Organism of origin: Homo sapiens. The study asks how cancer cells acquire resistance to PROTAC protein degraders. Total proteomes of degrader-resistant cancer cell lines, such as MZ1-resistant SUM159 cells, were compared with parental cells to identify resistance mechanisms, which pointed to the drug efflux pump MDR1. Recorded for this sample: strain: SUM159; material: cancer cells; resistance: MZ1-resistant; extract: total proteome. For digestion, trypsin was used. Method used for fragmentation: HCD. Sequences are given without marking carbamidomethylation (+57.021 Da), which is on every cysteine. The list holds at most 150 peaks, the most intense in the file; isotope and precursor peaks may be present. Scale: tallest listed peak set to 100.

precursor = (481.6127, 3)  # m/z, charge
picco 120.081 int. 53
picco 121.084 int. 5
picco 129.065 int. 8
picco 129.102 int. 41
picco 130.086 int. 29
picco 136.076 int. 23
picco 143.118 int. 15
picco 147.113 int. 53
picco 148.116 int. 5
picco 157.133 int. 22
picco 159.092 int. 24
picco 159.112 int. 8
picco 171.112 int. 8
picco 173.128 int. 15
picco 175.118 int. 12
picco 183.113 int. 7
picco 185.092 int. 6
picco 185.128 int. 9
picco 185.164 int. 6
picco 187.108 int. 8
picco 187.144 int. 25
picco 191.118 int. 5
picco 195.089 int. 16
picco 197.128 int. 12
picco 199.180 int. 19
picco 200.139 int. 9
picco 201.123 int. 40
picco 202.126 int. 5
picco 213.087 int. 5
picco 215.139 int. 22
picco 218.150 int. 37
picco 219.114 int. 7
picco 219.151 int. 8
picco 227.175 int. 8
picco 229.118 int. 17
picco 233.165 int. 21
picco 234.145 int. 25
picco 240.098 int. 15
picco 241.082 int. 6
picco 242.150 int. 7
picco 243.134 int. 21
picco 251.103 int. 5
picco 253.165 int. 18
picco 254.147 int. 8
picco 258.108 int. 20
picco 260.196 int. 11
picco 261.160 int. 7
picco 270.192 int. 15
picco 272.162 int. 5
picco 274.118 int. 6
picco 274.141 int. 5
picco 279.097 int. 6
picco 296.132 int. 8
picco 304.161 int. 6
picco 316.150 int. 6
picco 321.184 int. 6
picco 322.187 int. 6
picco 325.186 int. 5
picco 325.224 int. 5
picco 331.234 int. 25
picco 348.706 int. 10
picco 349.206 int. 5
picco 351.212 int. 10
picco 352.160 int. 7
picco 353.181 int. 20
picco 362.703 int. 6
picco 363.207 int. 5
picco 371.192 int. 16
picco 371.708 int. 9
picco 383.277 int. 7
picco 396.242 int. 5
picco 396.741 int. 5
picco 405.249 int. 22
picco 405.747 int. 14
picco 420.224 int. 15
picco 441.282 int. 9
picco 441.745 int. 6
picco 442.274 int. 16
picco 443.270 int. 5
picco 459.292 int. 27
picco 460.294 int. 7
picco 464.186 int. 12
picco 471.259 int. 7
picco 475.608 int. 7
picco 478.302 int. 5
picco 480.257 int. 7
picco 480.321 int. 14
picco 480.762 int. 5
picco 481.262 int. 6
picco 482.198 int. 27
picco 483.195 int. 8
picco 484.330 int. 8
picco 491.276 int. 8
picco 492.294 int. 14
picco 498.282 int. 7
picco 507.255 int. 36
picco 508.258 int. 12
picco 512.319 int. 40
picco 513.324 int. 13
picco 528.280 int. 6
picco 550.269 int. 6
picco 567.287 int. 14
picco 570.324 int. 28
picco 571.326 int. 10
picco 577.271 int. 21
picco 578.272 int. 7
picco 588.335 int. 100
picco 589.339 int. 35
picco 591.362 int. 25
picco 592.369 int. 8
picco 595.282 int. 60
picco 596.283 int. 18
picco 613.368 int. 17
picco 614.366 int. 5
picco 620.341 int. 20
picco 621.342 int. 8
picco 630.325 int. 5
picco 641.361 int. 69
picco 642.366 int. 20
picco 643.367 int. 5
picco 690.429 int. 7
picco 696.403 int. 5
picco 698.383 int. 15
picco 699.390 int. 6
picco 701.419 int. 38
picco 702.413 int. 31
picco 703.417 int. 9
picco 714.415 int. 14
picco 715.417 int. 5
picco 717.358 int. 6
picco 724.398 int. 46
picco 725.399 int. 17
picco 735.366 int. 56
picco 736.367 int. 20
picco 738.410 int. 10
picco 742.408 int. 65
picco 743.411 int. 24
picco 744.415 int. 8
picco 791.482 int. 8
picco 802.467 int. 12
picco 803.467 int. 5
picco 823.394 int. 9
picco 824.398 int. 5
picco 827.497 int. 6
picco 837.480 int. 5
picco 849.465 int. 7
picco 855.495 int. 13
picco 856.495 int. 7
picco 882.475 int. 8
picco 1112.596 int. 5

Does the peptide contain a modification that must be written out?
No modification to report.

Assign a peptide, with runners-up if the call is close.
IRLEETLEQLAK (prob. 99%)

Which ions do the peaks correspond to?
129.102 = y1-H2O; 130.086 = y1-NH3; 147.113 = y1; 148.116 = y1 M+1; 200.139 = y2-H2O; 201.123 = y2-NH3; 202.126 = y2-NH3 M+1; 218.150 = y2; 219.151 = y2 M+1; 253.165 = b2-NH3; 270.192 = b2; 321.184 = b5 2+; 331.234 = y3; 351.212 = y6 2+; 353.181 = internal LEQ-H2O; 362.703 = b6-H2O 2+; 363.207 = b6-H2O 2+ M+1; 371.192 = internal LEQ; 371.708 = b6 2+; 383.277 = b3; 441.282 = y4-H2O; 459.292 = y4; 460.294 = y4 M+1; 475.608 = precursor-H2O 3+; 512.319 = b4; 513.324 = b4 M+1; 528.280 = internal RLEE; 570.324 = y5-H2O; 571.326 = y5-H2O M+1; 588.335 = y5; 589.339 = y5 M+1; 613.368 = a5; 614.366 = a5 M+1; 641.361 = b5; 642.366 = b5 M+1; 643.367 = b5 M+2; 701.419 = y6; 714.415 = a6; 715.417 = a6 M+1; 724.398 = b6-H2O; 725.399 = b6-H2O M+1; 742.408 = b6; 743.411 = b6 M+1; 744.415 = b6 M+2; 802.467 = y7; 803.467 = y7 M+1; 827.497 = a7; 837.480 = b7-H2O; 855.495 = b7; 856.495 = b7 M+1; 1112.596 = b9
Likely co-fragmented peptide: GHTADLLDLSWSK, charge 3, m/z 481.58; its peaks: 195.089 = b2; 234.145 = y2; 296.132 = b3; 420.224 = y3; 482.198 = b5; 507.255 = y4; 595.282 = b6; 620.341 = y5; 735.366 = y6; 823.394 = b8